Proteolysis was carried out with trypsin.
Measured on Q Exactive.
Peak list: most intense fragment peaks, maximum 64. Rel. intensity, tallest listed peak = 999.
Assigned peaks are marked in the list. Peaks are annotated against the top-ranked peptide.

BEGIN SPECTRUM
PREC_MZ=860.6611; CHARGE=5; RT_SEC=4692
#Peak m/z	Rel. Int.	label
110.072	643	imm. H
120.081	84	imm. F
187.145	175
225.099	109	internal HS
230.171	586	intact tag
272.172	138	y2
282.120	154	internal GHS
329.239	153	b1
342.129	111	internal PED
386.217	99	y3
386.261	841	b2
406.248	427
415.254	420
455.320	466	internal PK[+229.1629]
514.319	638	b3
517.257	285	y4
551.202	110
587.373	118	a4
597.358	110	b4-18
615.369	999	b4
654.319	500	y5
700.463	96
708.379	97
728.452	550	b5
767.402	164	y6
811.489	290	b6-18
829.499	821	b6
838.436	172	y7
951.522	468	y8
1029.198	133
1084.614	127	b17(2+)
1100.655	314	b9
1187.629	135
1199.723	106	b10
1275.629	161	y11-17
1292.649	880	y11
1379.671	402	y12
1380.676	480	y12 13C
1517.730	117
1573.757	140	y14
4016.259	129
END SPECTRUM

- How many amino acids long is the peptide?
  36 residues.

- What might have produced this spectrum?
  - [+229.1629]-VGQTLTITGVPK[+229.1629]PDSTNFAINIGHSPEDIALHMNPR [almost certain, 99%]

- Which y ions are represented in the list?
  y2, y3, y4, y5, y6, y7, y8, y11, y12 and y14.

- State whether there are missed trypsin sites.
  No missed cleavages.

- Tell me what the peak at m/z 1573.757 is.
  The identity of the m/z 1573.757 peak is y14: the last 14 residues (GHSPEDIALHMNPR), charge 1+.

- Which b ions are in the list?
  b1, b2, b3, b4, b5, b6, b9, b10 and b17.